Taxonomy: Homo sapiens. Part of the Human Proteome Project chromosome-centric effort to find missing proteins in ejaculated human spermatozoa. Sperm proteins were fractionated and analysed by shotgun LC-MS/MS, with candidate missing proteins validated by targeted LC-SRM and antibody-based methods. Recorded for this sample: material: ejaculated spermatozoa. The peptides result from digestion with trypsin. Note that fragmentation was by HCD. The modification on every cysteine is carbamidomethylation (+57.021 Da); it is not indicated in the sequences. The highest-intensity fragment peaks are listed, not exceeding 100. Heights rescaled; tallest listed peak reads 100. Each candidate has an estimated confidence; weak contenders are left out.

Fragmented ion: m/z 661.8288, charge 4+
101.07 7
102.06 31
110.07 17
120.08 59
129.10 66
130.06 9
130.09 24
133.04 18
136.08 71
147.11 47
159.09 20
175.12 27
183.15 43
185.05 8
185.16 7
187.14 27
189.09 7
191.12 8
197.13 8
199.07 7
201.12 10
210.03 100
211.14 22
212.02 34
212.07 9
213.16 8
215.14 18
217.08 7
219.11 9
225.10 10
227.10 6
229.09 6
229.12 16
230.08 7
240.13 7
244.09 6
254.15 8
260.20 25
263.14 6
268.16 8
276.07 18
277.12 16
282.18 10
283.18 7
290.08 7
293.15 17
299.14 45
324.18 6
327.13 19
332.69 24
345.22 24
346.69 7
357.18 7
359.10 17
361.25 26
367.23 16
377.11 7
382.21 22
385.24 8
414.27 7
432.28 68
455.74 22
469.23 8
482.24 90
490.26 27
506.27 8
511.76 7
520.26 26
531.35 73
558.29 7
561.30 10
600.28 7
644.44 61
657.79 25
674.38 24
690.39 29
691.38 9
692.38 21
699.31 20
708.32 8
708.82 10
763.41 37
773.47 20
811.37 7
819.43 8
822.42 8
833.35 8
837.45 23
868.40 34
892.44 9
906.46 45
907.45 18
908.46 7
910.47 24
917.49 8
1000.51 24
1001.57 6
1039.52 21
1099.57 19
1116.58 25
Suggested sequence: KESHPLAFECDTLDNNEIVATIK
Posterior probability: 99%
Close rivals: none
PTMs: only the fixed ones
Theoretical neutral mass: 2643.2850 Da
Precursor mass error: +0.4 ppm
Backbone bonds with an ion: 17 of 22
Taxon: Homo sapiens
Measured neutral mass: 2643.286 Da
Peaks accounted for: 147.11 y(1), 260.20 y(2), 361.25 y(3), 432.28 y(4), 531.35 y(5), 644.44 y(6), 773.47 y(7), 1001.57 y(9), 1116.58 y(10), 482.24 b(4), 692.38 b(6), 346.69 b(6)^2, 763.41 b(7), 382.21 b(7)^2, 910.47 b(8), 455.74 b(8)^2, 1039.52 b(9), 520.26 b(9)^2, 600.28 b(10)^2, 657.79 b(11)^2, 708.32 b(12)^2, 129.10 y(1)-H2O, 130.09 y(1)-NH3, 414.27 y(4)-H2O, 1099.57 y(10)-NH3, 240.13 b(2)-H2O, 699.31 b(12)-H2O^2, 183.15 int. PL-CO, 185.16 int. IV-CO, 187.14 int. TL-CO, 189.09 int. ES-CO, 191.12 int. AF-CO, 197.13 int. TL-H2O, 199.07 int. ES-H2O, 201.12 int. LD-CO, 211.14 int. PL, 213.16 int. IV, 215.14 int. TL, 217.08 int. ES, 219.11 int. AF, 225.10 int. SH, 229.09 int. NN, 229.12 int. LD, 230.08 int. DN, 244.09 int. NE, 276.07 int. CD, 277.12 int. FE, 282.18 int. PLA, 290.08 int. EC, 357.18 int. NEI, 359.10 int. CDT-H2O, 377.11 int. CDT, 385.24 int. IVAT, 558.29 int. PLAFE, 102.06 imm(E), 110.07 imm(H), 120.08 imm(F), 133.04 imm(C(cam)), 708.82 b(12)^2 isotope